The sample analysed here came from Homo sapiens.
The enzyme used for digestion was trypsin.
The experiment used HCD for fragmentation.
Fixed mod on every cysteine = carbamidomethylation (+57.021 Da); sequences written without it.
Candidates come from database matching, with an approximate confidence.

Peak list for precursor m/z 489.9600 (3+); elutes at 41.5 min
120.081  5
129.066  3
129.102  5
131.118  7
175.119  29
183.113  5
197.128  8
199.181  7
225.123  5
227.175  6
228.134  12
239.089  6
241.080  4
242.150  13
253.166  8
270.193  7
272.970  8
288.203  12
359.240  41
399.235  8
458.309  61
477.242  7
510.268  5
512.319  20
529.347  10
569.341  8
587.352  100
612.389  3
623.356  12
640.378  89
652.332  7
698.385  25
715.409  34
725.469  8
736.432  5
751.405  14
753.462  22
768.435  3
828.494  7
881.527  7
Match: LRELQLQEVALR
Posterior probability: 99%
Modifications: none
Elemental formula: C64H114N20O19
Monoisotopic mass: 1466.8569 Da
Precursor mass error: +0.9 ppm
Protein match: DDB1- and CUL4-associated factor 1 (DCAF1, Q9Y4B6)
Position in protein: 179-190
Order not shown by the fragments: L1-R2
Fragment matches:
175.119	y1
242.150	int(LQ)
253.166	b2-NH3
270.193	b2
288.203	y2
359.240	y3
399.235	b3
458.309	y4
512.319	b4
569.341	y5-H2O
587.352	y5
623.356	b5-NH3
640.378	b5
698.385	y6-NH3
715.409	y6
725.469	a6
736.432	b6-NH3
753.462	b6
828.494	y7
881.527	b7